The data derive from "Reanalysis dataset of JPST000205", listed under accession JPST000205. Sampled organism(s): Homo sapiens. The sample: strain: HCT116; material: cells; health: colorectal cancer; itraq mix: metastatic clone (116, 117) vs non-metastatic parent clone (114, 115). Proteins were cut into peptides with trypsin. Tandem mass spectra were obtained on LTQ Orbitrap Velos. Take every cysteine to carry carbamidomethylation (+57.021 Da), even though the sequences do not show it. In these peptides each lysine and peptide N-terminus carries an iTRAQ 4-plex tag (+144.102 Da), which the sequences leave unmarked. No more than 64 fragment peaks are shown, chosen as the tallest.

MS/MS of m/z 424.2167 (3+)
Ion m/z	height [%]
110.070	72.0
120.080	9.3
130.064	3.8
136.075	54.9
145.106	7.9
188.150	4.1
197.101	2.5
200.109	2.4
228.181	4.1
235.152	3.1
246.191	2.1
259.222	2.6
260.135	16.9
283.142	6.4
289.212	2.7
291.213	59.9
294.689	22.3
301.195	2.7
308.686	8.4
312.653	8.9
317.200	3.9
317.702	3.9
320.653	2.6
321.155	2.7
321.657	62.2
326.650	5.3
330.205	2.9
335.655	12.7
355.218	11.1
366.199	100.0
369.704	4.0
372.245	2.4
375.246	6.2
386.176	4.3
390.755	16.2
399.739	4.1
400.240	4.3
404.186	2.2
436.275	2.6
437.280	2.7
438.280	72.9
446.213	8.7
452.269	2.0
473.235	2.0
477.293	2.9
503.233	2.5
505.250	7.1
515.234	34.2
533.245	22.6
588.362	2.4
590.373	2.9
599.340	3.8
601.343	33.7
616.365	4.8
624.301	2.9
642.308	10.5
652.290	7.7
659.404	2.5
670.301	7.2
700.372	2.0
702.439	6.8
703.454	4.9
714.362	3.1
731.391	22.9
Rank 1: DWSHYFK
Reliability: very likely
Modifications: only the fixed ones | Calculated mass: 1269.6386 Da | Mass error: -8.1 ppm | Backbone bonds with an ion: 6 of 6 | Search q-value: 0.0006 | Protein match: Keratin, type I cytoskeletal 18 (KRT18, P05783) | Position in protein: 125-131 | Residues whose order the peaks leave open: none
Assignments: 291.213 -> y1, 438.280 -> y2, 601.343 -> y3, 369.704 -> y4²⁺, 260.135 -> b1, 446.213 -> b2, 533.245 -> b3, 670.301 -> b4, 335.655 -> b4²⁺, 515.234 -> b3-H2O, 652.290 -> b4-H2O, 326.650 -> b4-H2O²⁺, 505.250 -> a3, 642.308 -> a4, 110.070 -> imm(H), 120.080 -> imm(F), 136.075 -> imm(Y)